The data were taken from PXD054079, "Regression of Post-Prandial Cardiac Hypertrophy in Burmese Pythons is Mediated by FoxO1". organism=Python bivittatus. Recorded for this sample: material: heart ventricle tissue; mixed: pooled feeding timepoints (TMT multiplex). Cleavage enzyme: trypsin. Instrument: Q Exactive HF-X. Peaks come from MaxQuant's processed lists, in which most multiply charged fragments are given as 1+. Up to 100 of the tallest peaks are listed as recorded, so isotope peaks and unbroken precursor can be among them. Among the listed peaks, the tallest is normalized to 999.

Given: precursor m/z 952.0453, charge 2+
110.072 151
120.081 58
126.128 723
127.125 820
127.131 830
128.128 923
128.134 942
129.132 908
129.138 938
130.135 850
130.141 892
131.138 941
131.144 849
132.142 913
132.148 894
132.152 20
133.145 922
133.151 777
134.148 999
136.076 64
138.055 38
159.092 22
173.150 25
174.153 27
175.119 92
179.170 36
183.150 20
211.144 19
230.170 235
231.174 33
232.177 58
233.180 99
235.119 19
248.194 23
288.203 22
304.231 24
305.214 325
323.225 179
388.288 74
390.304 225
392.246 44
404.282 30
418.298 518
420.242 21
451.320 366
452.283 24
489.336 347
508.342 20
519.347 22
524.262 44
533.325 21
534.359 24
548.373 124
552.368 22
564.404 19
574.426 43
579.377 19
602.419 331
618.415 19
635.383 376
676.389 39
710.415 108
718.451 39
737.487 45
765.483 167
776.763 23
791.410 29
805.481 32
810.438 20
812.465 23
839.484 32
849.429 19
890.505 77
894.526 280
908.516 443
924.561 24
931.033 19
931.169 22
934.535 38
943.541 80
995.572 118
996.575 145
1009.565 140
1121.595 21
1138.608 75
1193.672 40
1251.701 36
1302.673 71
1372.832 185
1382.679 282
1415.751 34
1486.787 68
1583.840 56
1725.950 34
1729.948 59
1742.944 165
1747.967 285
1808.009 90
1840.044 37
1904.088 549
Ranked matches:
1. [TMTpro]-IALYETPTGW[Oxidation]K[TMTpro] (fair)
Precursor neutral mass: 1902.076 Da
Labelled peaks:
* 451.320 = y1
* 710.415 = y3
* 908.516 = y5
* 1009.565 = y6
* 1138.608 = y7
* 418.298 = b1
* 489.336 = b2
* 602.419 = b3
* 765.483 = b4
* 894.526 = b5
* 995.572 = b6
* 1193.672 = b8
* 635.383 = y2-18
* 890.505 = y5-18
* 390.304 = a1
* 574.426 = a3
* 737.487 = a4
* 136.076 = Imm-Y
* 159.092 = Imm-W
* 305.214 = cleaved tag
* 126.128 = reporter ion
* 127.125 = reporter ion
* 127.131 = reporter ion
* 128.128 = reporter ion
* 128.134 = reporter ion
* 129.132 = reporter ion
* 129.138 = reporter ion
* 130.135 = reporter ion
* 130.141 = reporter ion
* 131.138 = reporter ion
* 131.144 = reporter ion
* 132.142 = reporter ion
* 132.148 = reporter ion
* 132.152 = reporter ion
* 133.145 = reporter ion
* 133.151 = reporter ion
* 134.148 = reporter ion
* 996.575 = b6 13C